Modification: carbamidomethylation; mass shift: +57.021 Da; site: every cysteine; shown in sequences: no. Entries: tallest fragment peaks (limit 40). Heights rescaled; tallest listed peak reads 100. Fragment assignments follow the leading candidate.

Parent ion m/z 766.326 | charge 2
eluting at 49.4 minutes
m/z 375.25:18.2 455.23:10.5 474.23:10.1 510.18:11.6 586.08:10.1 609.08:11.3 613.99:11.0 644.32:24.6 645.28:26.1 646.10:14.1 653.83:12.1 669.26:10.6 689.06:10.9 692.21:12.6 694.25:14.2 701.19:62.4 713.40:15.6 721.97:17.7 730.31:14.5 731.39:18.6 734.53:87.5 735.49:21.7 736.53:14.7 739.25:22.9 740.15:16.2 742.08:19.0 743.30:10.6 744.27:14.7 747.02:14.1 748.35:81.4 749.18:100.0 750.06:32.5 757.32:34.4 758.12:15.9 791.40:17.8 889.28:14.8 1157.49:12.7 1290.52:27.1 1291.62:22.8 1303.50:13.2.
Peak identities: y_4 (510.18), y_10 (1303.50), y_11^2 +P (701.19), b_5 (586.08), precursor-18^2 (757.32)
Top candidate: MPLEDSYWESM(+15.99)K, probable
Mods: oxidation on M11
Elemental formula: C67H98N14O23S2
Calculated mass: 1530.6371 Da
Intensity explained: 14%
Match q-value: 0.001
Measured neutral mass: 1530.637 Da
Residues whose order the peaks leave open: L3-D5, S6-W8, E9-K12

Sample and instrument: Enzymatic digestion was performed using trypsin. Fragmentation was carried out by CID. Fragment masses are of low resolution, good to about 0.5 m/z.